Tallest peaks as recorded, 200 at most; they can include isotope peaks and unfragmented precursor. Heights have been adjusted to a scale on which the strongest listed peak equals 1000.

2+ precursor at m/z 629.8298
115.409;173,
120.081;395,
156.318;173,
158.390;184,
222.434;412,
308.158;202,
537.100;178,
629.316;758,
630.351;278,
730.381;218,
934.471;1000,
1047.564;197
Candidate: NPLGFNVDNIR (confidence 0.90)
Molecular formula: C55H87N17O17; Precursor mass error: -1.2 ppm; Matched intensity: 48%; Observed mass: 1257.645 Da; Order not shown by the fragments: N1-P2, G4-F5, N6-R11
Peak annotations:
- 120.081: imm F
- 308.158: b3-NH3
- 730.381: y6
- 934.471: y8
- 1047.564: y9

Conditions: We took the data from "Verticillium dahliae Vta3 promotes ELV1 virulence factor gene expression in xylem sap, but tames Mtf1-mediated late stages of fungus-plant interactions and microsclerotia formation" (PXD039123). Species sampled: Verticillium dahliae JR2. Conditions of this sample: strain: JR2; material: mycelium; medium: potato dextrose medium; time: 5 days growth; extract: GFP-Trap pull-down eluate. Protein digestion was performed with trypsin. The experiment used Q Exactive HF as its mass spectrometer. The software merged each recognised isotope cluster into one peak at charge 1.